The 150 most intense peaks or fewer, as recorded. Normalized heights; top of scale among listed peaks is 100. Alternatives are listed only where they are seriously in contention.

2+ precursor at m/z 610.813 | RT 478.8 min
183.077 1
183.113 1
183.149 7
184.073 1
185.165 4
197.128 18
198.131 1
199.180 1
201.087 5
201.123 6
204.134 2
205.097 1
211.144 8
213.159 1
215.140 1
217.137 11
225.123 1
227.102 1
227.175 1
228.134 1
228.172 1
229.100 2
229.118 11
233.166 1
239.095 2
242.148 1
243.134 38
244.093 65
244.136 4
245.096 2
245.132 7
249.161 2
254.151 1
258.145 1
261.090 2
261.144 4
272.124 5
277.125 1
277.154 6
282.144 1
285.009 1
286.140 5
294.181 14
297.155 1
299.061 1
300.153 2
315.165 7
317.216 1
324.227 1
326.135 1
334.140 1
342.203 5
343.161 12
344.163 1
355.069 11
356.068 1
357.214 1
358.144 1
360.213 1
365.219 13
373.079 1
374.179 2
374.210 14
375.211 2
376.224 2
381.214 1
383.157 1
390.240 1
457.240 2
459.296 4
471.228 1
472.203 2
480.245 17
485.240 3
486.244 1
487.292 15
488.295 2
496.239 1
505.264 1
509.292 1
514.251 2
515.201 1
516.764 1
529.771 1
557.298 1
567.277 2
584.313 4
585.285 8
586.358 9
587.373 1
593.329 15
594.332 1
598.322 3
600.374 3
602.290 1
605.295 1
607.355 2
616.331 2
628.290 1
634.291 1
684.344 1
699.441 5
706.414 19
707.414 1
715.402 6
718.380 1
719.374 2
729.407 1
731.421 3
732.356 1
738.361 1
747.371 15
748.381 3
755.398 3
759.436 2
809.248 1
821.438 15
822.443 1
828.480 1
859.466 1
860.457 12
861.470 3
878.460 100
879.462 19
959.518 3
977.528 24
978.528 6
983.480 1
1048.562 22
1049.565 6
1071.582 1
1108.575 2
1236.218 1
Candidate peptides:
1. (carb)-EAVGDLLDAFK: very high, 99%
Modified residues: carbamylation on the N-terminus | Chemical formula: C54H85N13O19 | Calculated monoisotopic mass: 1219.6085 Da | Bond coverage: 9 of 10 | Source protein: Eukaryotic translation initiation factor 4 gamma 1 (EIF4G1, Q04637) | Residues: 525-535 | Species: Homo sapiens
Peaks accounted for: 199.180 is LL-CO internal, 201.123 is DL-CO internal, 227.175 is LL internal, 228.134 is AVG internal, 229.118 is DL internal, 244.093 is b2, 245.096 is b2 13C, 272.124 is VGD internal, 277.154 is y2-NH3, 286.140 is GDL internal, 294.181 is y2, 300.153 is LDA internal, 315.165 is a3, 334.140 is DAF internal, 342.203 is DLL internal, 343.161 is b3, 344.163 is b3 13C, 365.219 is y3, 480.245 is y4, 593.329 is y5, 594.332 is y5 13C, 628.290 is b6, 706.414 is y6, 707.414 is y6 13C, 821.438 is y7, 822.443 is y7 13C, 860.457 is y8-H2O, 878.460 is y8, 879.462 is y8 13C, 959.518 is y9-H2O, 977.528 is y9, 978.528 is y9 13C, 1048.562 is y10, 1049.565 is y10 13C

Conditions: Origin (species): Homo sapiens. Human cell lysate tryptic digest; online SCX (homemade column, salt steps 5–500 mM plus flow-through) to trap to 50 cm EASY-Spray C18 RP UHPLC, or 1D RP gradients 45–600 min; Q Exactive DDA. Experimental condition: material: cell lysate tryptic digest; method: 1D RP UHPLC-MS/MS, 600 min gradient. Enzyme used for proteolysis: trypsin. Fragment ions were generated by HCD.